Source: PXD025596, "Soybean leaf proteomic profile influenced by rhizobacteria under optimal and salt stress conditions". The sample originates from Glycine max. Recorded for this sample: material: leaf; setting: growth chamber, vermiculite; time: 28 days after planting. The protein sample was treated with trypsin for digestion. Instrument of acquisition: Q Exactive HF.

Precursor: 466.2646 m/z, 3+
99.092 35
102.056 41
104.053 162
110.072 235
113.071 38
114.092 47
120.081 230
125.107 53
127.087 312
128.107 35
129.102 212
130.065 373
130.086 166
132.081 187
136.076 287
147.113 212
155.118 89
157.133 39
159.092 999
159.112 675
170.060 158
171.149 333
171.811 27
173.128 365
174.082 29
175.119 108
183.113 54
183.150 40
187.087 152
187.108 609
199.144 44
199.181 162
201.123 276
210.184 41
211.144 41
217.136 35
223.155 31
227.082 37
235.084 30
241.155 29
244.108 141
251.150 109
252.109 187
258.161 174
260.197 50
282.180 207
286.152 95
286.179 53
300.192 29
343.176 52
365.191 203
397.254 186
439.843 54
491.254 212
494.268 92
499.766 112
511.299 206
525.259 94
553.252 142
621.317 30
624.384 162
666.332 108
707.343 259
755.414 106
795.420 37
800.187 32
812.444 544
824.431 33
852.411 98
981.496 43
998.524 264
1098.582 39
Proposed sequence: LSVVWGMINHLK
Probability correct: 99%
PTMs: none; Formula: C65H105N17O15S; Precursor error: +1.6 ppm; Protein: oligopeptidase A (LOC100780377, I1L4U3); Protein's organism: Glycine max; Order not fixed by the main ion series: L1-S2, G6-M7
Ions assigned: 104.053 (immonium M), 110.072 (immonium H), 129.102 (y1-H2O), 130.086 (y1-NH3), 147.113 (y1), 159.092 (immonium W), 159.112 (int(SV-CO)), 171.149 (int(VV-CO)), 173.128 (a2), 183.113 (b2-H2O), 187.108 (int(SV)), 199.144 (int(VV)), 201.123 (b2), 223.155 (int(HL-CO)), 244.108 (int(WG)), 251.150 (int(HL)), 252.109 (int(NH)), 258.161 (int(VW-CO)), 260.197 (y2), 282.180 (b3-H2O), 286.152 (int(VW)), 286.179 (int(SVV)), 300.192 (b3), 343.176 (int(VWG)), 365.191 (int(INH)), 397.254 (y3), 491.254 (y8-NH3++), 494.268 (y4-NH3), 499.766 (y8++), 511.299 (y4), 624.384 (y5), 795.420 (y7-NH3), 812.444 (y7), 981.496 (y8-NH3), 998.524 (y8)